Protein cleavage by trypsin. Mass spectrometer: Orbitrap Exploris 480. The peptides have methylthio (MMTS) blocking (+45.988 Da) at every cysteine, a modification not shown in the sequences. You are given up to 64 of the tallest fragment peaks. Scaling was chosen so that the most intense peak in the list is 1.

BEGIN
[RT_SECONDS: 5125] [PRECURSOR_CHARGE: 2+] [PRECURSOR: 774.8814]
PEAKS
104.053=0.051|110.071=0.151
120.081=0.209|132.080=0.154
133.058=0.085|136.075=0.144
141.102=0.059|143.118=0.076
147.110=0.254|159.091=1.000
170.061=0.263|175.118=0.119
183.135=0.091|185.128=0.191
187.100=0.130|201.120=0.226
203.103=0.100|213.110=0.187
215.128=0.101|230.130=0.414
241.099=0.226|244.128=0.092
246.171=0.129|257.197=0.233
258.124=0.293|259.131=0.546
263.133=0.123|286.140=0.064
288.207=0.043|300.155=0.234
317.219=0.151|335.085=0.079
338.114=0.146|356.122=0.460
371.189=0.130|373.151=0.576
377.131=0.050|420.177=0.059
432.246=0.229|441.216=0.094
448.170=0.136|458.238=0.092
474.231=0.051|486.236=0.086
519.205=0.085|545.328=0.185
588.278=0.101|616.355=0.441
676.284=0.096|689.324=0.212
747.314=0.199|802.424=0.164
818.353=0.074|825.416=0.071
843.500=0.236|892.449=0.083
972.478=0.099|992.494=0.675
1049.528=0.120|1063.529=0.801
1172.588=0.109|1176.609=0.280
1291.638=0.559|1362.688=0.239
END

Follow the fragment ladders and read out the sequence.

The neutral mass calculated from the precursor m/z 774.8814 and charge 2+ is 1547.748 Da.

y ladder, read from the C-terminal end, beginning with water plus a proton (19.018):
y1 147.110: +128.092 = K
y3 317.219: +170.109 = a mass that would fit A + V, or G + L/I
y4 432.246: +115.027 = D
y5 545.328: +113.082 = L/I
y? 843.500: +298.172 = a stretch of undetermined residues
y? 992.494: +148.994 = C(+45.99)
y? 1063.529: +71.035 = A
y? 1176.609: +113.080 = L/I
y? 1291.638: +115.029 = D
y? 1362.688: +71.050 = A
From: last y ion; to: whole peptide (MH+); difference: 186.07 = W

Here is the b series, read from the N-terminus and starting from a proton (1.007):
b2 258.124: +257.117 = a mass that would fit A + W, or E + Q
b3 373.151: +115.027 = D
b4 486.236: +113.085 = L/I

From these steps alone: WADLAC[gap 298.172]LD[gap 170.109]K. Read L as L or I.

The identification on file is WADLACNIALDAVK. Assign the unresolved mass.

- NIA: calculated 298.164, observed 298.172
- AV: calculated 170.106, observed 170.109
The peptide's calculated mass is 1547.748 Da.

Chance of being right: 0.99
Fragment assignments: y1+ at 147.110, y3+ at 317.219, y4+ at 432.246, y5+ at 545.328, y8+ at 843.500, y9+ at 992.494, y10+ at 1063.529, y11+ at 1176.609, y12+ at 1291.638, y13+ at 1362.688, b2+ at 258.124, b3+ at 373.151, b4+ at 486.236, a2+ at 230.130, a4+ at 458.238, internal-LA at 185.128, internal-DAV at 286.140, internal-ADL at 300.155, internal-ACN at 335.085, internal-CNI at 377.131, internal-LACN at 448.170, imm W at 159.091